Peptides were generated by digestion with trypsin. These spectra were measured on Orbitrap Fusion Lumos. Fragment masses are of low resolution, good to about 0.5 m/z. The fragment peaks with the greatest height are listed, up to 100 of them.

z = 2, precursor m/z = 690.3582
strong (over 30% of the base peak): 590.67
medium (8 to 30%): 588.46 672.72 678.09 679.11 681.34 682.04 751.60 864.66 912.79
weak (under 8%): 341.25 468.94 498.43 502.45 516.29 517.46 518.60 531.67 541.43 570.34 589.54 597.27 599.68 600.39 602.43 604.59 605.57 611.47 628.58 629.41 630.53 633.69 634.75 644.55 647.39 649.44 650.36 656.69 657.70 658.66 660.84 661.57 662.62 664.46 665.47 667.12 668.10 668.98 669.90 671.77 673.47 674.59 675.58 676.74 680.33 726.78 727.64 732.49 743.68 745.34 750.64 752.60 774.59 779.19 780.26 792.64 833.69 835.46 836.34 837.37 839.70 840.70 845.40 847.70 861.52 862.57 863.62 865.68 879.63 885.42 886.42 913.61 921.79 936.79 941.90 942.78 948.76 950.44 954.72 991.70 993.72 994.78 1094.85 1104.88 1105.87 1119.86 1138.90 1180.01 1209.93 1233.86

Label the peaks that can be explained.
517.46 = y4, 588.46 = y5, 751.60 = y6, 864.66 = y7, 993.72 = y8, 629.41 = b6, 792.64 = b7, 863.62 = b8, 991.70 = b9, 1233.86 = b11, 498.43 = b5-H2O, 611.47 = b6-H2O, 774.59 = b7-H2O, 681.34 = prec-H2O++, 630.53 = b6 isotope, 752.60 = y6 isotope, 865.68 = y7 isotope, 994.78 = y8 isotope

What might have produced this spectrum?
LGDTELYAQIEK
Confidence: very high, 99%
Next best: -